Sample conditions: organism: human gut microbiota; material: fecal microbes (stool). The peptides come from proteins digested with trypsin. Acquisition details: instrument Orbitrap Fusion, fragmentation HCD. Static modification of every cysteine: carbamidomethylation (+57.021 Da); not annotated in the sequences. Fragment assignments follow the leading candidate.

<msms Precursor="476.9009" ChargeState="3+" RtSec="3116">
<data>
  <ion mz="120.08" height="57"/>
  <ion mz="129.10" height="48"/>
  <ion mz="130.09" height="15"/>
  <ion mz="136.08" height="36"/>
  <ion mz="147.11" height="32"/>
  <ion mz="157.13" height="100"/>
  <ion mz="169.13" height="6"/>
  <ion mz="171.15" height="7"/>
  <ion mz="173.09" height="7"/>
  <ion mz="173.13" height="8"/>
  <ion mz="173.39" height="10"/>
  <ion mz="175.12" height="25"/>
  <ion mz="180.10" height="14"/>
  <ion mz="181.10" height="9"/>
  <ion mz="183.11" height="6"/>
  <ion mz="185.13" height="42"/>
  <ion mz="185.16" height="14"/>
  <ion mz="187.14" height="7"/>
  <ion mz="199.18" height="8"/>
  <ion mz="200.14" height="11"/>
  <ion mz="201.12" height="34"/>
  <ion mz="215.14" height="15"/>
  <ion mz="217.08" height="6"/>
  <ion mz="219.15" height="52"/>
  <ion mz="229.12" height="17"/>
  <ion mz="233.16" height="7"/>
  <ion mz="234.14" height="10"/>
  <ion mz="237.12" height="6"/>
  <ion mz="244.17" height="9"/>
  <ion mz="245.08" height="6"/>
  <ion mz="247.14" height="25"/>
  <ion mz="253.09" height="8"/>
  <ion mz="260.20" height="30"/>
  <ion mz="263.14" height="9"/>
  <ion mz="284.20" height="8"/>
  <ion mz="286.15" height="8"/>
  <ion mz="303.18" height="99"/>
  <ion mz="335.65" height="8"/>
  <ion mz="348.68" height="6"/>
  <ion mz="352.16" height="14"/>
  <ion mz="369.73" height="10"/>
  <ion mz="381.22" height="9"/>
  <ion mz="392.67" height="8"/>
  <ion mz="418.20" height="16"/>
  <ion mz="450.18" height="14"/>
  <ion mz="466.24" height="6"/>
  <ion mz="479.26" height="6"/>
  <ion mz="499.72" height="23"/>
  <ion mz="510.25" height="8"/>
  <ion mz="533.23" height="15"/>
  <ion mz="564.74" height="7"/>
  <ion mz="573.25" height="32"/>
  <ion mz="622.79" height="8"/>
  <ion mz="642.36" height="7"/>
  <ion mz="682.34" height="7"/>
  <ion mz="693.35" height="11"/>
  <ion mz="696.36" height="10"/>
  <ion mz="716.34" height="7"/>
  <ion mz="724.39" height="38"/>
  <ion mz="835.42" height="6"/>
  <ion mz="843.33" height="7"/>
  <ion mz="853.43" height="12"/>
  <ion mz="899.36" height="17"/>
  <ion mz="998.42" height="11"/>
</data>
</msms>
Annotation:
| m/z | ion |
|---|---|
| 175.12 | y1 |
| 303.18 | y2 |
| 418.20 | y3 |
| 533.23 | y4 |
| 335.65 | y5^2 |
| 392.67 | y6^2 |
| 899.36 | y7 |
| 450.18 | y7^2 |
| 998.42 | y8 |
| 499.72 | y8^2 |
| 573.25 | y9^2 |
| 622.79 | y10^2 |
| 185.13 | b2 |
| 284.20 | b3 |
| 286.15 | y2-NH3 |
| 564.74 | y9-NH3^2 |
| 157.13 | a2 |
| 219.15 | int(VF-CO) |
| 247.14 | int(VF) |
| 253.09 | int(HD) |
| 120.08 | imm F |
Top candidate: ALVFVDNHDN[Deamidated]QR
Match probability: 99%
Other possibilities: -
Theoretical neutral mass: 1427.6793 Da
Error: +1.1 ppm
Share of listed intensity explained: 51%
Bonds covered: 10 of 11
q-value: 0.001
Precursor neutral mass: 1427.681 Da
Order not shown by the fragments: A1-L2